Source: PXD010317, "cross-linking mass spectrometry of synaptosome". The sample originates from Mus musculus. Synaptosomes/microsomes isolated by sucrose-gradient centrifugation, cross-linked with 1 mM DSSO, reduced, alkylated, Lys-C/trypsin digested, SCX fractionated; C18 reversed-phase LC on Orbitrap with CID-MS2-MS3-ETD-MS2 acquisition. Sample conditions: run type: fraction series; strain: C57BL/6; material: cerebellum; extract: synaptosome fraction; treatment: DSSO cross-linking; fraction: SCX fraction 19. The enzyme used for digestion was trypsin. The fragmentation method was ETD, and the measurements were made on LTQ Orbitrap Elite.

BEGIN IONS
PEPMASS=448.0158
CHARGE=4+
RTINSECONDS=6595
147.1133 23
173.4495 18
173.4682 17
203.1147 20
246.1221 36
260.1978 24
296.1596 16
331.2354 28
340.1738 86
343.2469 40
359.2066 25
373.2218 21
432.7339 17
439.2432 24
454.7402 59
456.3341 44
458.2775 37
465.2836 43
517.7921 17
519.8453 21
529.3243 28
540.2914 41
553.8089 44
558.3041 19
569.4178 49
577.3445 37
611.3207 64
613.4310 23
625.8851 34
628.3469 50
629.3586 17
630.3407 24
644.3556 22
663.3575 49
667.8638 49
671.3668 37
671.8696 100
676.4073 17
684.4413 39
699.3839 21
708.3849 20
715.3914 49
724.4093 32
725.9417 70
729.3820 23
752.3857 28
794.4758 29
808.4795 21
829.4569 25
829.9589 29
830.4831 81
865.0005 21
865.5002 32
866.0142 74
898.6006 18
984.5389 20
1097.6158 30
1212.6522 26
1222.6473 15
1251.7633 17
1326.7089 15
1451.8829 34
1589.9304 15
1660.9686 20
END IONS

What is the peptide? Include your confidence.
{"NAHVTDPRVVDLLVIK": "99%"}

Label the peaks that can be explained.
y1	147.1133
c2	203.1147
y2	260.1978
c3	340.1738
z3	343.2469
c4	439.2432
c8^2	454.7402
z4	456.3341
z9^2	519.8453
c5	540.2914
c10^2	553.8089
z5	569.4178
c11^2	611.3207
z11^2	625.8851
c12^2	667.8638
z12^2	676.4073
z6	684.4413
c13^2	724.4093
z13^2	725.9417
z14^2	794.4758
c15^2	830.4831
y8	898.6006
z11+H	1251.7633
z13+H	1451.8829

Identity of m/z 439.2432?
m/z 439.2432 is identified as c4, representing the first 4 residues (NAHV), charge 1+.